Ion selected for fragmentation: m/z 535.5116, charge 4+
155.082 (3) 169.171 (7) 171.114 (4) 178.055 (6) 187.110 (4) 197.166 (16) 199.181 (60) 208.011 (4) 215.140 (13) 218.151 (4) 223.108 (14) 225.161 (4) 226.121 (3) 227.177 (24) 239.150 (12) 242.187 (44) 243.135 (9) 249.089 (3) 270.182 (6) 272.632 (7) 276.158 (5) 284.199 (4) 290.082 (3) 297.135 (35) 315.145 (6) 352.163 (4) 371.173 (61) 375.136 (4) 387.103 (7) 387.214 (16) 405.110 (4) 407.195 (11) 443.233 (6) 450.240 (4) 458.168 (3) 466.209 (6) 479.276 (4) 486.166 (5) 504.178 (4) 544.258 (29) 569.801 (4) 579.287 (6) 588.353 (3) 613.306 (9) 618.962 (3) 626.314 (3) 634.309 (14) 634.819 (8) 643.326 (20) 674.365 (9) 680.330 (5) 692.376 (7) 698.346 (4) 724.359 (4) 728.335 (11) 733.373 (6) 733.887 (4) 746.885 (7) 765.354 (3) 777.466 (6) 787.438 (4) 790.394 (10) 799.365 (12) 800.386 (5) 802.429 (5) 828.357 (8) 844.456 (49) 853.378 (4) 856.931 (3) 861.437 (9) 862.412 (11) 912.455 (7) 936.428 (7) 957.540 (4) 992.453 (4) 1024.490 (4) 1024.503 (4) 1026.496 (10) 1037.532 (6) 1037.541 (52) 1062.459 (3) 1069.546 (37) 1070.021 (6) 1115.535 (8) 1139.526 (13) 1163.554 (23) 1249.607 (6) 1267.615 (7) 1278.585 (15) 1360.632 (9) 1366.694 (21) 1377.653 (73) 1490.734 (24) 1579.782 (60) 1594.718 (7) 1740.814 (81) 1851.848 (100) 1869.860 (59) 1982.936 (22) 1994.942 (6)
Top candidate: [+57.0215]-VIEC[+57.0215]DVVKDYAFVHMEK
Confidence: likely
What each peak is: [(242.187, "a(2)"), (270.182, "b(2)"), (272.632, "y(4)^2"), (276.158, "y(2)"), (375.136, "internal C[+57.0215]DV"), (405.110, "internal EC[+57.0215]D"), (407.195, "y(3)"), (504.178, "internal EC[+57.0215]DV"), (544.258, "y(4)"), (634.309, "y(10)^2"), (643.326, "y(5)"), (733.373, "y(12)^2"), (790.394, "y(6)"), (861.437, "y(7)"), (1024.490, "y(8)"), (1070.021, "p^2"), (1115.535, "b(9)"), (1139.526, "y(9)"), (1249.607, "y(10)-H2O"), (1267.615, "y(10)"), (1278.585, "b(10)"), (1366.694, "y(11)"), (1740.814, "y(14)"), (1851.848, "y(15)-H2O"), (1869.860, "y(15)"), (1982.936, "y(16)")]

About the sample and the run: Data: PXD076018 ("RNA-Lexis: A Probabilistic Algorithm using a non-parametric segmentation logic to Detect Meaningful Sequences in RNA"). Sample from Homo sapiens. The peptides come from proteins digested with trypsin. Which instrument? Orbitrap Exploris 480. Fragment m/z values are singly charged equivalents where a charge could be assigned, and as recorded otherwise.